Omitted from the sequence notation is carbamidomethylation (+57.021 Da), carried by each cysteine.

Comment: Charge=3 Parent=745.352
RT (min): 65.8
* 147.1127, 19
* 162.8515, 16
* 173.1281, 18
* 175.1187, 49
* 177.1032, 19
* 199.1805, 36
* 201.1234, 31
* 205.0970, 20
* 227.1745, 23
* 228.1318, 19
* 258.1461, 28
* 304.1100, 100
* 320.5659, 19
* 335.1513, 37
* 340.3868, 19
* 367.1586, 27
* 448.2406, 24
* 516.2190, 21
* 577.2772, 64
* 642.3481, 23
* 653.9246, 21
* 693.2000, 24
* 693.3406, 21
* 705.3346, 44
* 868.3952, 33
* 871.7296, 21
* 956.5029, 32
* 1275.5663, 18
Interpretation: LSGLVGDPGPDATDAYQELCR 90%
Modified residues: only the fixed ones
Chemical formula: C94H148N26O35S
Calculated monoisotopic mass: 2233.0321 Da
Explained intensity: 46%
From protein: Protein tyrosine phosphatase receptor type N2 (PTPRN2, F1MDF8)
Location: 634-654
Residues the ladder does not order: L1-S2, L4-D7, P8-A15
Interpreted peaks: 173.1281 = a2, 175.1187 = y1, 201.1234 = b2, 258.1461 = b3, 335.1513 = y2, 367.1586 = int(DPGP), 448.2406 = y3, 577.2772 = y4, 642.3481 = b7, 705.3346 = y5, 868.3952 = y6

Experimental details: This sample is of Bos taurus origin. Proteins were proteolysed with trypsin. The mass spectrometer used was Q Exactive HF, with HCD as the fragmentation method.